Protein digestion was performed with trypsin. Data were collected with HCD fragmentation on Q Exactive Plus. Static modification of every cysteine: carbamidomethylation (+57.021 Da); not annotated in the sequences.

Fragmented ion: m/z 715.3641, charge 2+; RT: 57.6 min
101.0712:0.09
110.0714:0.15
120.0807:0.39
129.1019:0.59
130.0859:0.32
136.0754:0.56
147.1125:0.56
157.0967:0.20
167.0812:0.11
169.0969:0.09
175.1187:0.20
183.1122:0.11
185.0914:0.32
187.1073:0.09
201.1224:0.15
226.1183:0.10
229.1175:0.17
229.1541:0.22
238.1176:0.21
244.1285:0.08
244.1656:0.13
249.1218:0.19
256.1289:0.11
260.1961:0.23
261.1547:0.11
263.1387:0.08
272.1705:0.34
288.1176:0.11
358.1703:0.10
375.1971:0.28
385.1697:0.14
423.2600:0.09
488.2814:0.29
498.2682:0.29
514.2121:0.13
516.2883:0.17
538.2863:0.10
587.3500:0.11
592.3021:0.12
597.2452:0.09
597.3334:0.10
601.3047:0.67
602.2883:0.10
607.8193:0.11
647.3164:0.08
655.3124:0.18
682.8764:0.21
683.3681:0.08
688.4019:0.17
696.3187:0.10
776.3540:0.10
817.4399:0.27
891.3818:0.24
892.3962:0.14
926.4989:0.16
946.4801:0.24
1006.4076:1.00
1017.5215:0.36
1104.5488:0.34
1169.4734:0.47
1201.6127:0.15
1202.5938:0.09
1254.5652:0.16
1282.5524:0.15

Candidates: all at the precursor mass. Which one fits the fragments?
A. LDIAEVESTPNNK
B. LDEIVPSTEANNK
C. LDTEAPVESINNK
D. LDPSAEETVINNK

Candidate D. Counting the matched b and y ions gives 6 for A, 6 for B, 7 for C and 13 for D.

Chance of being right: 0.99
Identified fragments:
mz,ion
129.1019,y1-H2O
130.0859,y1-NH3
147.1125,y1
201.1224,a2
229.1175,b2
238.1176,internal-PSA-H2O
244.1285,y2-NH3
256.1289,internal-PSA
261.1547,y2
288.1176,internal-SAE
358.1703,y3-NH3
375.1971,y3
385.1697,internal-PSAE
488.2814,y4
514.2121,internal-PSAEE
587.3500,y5
592.3021,y11-H2O^2+
601.3047,y11^2+
688.4019,y6
817.4399,y7
946.4801,y8
1017.5215,y9
1104.5488,y10
1201.6127,y11